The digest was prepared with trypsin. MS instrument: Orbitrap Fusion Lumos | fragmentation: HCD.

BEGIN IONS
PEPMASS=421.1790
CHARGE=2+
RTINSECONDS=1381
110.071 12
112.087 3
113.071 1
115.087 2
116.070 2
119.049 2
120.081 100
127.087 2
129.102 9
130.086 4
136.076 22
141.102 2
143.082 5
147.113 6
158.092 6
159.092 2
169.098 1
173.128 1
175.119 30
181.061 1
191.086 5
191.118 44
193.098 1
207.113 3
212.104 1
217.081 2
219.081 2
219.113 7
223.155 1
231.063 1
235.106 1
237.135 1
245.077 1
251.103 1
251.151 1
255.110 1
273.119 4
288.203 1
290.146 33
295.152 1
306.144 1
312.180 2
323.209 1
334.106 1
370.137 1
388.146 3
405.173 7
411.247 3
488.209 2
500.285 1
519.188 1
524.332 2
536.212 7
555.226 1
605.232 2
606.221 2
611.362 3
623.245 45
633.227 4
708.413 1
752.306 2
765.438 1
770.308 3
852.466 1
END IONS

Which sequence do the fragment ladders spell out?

The precursor sits at m/z 421.1790 with charge 2+, so the neutral mass is 840.343 Da.

y series (read from the C-terminus; start 19.018, water plus a proton):
y1 175.119: +156.101 = R
y2 290.146: +115.027 = D
y3 405.173: +115.027 = D
y4 536.212: +131.039 = M
y5 623.245: +87.033 = S
y6 770.308: +147.063 = F
From the final y ion to the full peptide (MH+): 71.04 = A

b series, N-terminal end first, starting from the mass of a proton (1.007):
b2 219.113: +218.106 = a gap consistent with A + F
b3 306.144: +87.031 = S

The matched peptide is AFSMDDR, calculated mass 840.344 Da.

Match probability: 0.99
Marked peaks: [(175.12, "y1"), (290.15, "y2"), (405.17, "y3"), (536.21, "y4"), (623.25, "y5"), (770.31, "y6"), (219.11, "b2"), (306.14, "b3"), (158.09, "y1-NH3"), (273.12, "y2-NH3"), (388.15, "y3-NH3"), (519.19, "y4-NH3"), (605.23, "y5-H2O"), (606.22, "y5-NH3"), (752.31, "y6-H2O"), (191.12, "a2"), (191.09, "int. SM-CO"), (207.11, "int. FS-CO"), (219.08, "int. SM"), (231.06, "int. DD"), (235.11, "int. FS"), (334.11, "int. SMD"), (112.09, "Imm-R-NH3"), (120.08, "Imm-F")]